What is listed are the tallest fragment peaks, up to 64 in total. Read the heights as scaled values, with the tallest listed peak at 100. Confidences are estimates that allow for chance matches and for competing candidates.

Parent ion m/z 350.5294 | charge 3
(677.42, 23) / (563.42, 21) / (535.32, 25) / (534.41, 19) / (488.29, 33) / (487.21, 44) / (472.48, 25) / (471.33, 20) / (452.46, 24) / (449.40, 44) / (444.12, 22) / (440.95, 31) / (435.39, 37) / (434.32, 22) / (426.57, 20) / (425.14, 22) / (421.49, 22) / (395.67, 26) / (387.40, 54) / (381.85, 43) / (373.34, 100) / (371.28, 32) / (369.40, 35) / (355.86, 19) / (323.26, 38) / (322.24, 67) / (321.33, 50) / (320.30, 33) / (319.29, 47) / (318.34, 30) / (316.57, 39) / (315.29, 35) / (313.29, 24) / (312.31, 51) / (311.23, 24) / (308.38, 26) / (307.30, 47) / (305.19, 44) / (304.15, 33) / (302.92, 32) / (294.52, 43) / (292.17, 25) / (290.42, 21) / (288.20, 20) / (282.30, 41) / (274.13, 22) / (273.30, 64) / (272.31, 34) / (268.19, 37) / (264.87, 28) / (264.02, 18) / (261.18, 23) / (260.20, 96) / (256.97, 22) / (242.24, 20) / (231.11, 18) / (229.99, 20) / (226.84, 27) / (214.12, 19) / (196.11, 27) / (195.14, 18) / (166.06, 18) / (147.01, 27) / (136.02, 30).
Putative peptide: YRNENIIK
Reliability: 99%
Competing matches: -
Mods: none | Elemental formula: C46H76N14O14 | Calculated monoisotopic mass: 1048.5665 Da | Matched intensity: 24%
Interpreted peaks:
ion	m/z
immonium Y	136.02
y1	147.01
y2-H2O	242.24
y2	260.20
b4++	282.30
a2	292.17
y3	373.34
b6++	395.67
b3	434.32
b7++	452.46
y4	487.21
b4	563.42
b5	677.42

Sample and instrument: Source species: Trypanosoma cruzi Dm28c. Conditions of this sample: strain: Dm28c; treatment: pull-down bait TceIF4AIII. Proteins were digested with trypsin. These spectra were measured on LTQ Orbitrap XL ETD. MS2 resolution: low (0.5 m/z tolerance).